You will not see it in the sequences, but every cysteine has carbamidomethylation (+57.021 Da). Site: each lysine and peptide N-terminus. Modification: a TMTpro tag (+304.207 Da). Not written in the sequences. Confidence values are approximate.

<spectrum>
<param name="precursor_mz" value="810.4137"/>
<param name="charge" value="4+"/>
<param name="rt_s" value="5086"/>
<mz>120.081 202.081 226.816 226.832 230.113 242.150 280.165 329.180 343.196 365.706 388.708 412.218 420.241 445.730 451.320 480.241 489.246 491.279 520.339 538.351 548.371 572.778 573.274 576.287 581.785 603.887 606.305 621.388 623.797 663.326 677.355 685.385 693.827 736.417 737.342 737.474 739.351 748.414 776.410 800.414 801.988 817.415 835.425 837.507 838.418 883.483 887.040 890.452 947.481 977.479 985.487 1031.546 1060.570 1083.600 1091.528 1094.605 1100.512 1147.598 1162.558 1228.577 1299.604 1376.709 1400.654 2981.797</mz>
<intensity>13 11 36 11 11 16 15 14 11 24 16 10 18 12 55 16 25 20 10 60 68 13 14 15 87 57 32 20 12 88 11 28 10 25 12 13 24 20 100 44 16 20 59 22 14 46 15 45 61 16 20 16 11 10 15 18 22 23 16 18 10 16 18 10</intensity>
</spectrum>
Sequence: DAN[+0.9840]GINSNATSASLQLTQSIFDM[+15.9949]SK
Conf.: 99%
Modifications: deamidation on N3 and oxidation on M23 | Chemical formula: C124[13C]14H226N32[15N]4O50S | Calculated monoisotopic mass: 3237.6320 Da | Share of listed intensity explained: 52%
Explained peaks: {"imm. F": 120.081, "int. NS": 202.081, "int. TQ": 230.113, "int. LQ": 242.150, "int. SLQ": 329.180, "y3²⁺": 343.196, "b1": 420.241, "y1": 451.320, "b2": 491.279, "y2-H2O": 520.339, "y2": 538.351, "b3": 606.305, "y3-CH4SO": 621.388, "b4": 663.326, "y3": 685.385, "y4-CH4SO": 736.417, "a5": 748.414, "b5": 776.410, "y4": 800.414, "y5-CH4SO": 883.483, "b6": 890.452, "y5": 947.481, "b7": 977.479, "y6": 1060.570, "y7-CH4SO": 1083.600, "b8": 1091.528, "y7": 1147.598, "b9": 1162.558, "y9": 1376.709}

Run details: Proteolysis was carried out with trypsin. The data come from Orbitrap Fusion Lumos.